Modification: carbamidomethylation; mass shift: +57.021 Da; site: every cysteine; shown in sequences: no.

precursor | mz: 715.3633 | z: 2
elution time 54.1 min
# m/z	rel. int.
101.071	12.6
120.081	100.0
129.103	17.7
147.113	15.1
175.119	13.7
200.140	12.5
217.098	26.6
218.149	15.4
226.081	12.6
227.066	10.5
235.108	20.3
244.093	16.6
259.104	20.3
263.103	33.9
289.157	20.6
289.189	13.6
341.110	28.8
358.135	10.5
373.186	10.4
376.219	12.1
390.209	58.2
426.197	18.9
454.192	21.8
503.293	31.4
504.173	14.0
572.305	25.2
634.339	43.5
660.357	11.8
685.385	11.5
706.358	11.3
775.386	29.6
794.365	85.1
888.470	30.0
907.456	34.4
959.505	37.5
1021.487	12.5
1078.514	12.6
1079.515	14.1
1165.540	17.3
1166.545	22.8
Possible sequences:
* QDNLAIDEIEAAK - 0.99
Mods: none | Formula: C60H100N16O24 | Calculated mass: 1428.7096 Da | Mass error: +1.7 ppm | Cleavages seen: 9 of 12 | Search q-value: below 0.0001 | Order taken from the database: Q1-D2, E8-E10
Labelled peaks:
* 147.11 = y1
* 218.15 = y2
* 289.19 = y3
* 660.36 = y6
* 775.39 = y7
* 888.47 = y8
* 959.51 = y9
* 244.09 = b2
* 358.14 = b3
* 129.10 = y1-H2O
* 200.14 = y2-H2O
* 226.08 = b2-H2O
* 227.07 = b2-NH3
* 341.11 = b3-NH3
* 454.19 = b4-NH3
* 101.07 = a1
* 706.36 = precursor-H2O 2+
Apparently also in the isolation window: FDSGNLCMITGGR [z=2] - y1 175.12, b2 263.10, y4 390.21, y5 503.29, y6 634.34, y7 794.37, y8 907.46, y9 1021.49, y10 1078.51, y11 1165.54

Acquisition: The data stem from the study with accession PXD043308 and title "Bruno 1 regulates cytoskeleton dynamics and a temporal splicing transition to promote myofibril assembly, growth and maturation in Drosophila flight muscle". Species of origin: Drosophila melanogaster. Sample conditions: material: flight muscle. The digestion used trypsin. Note that the data were acquired on Q Exactive HF with HCD fragmentation.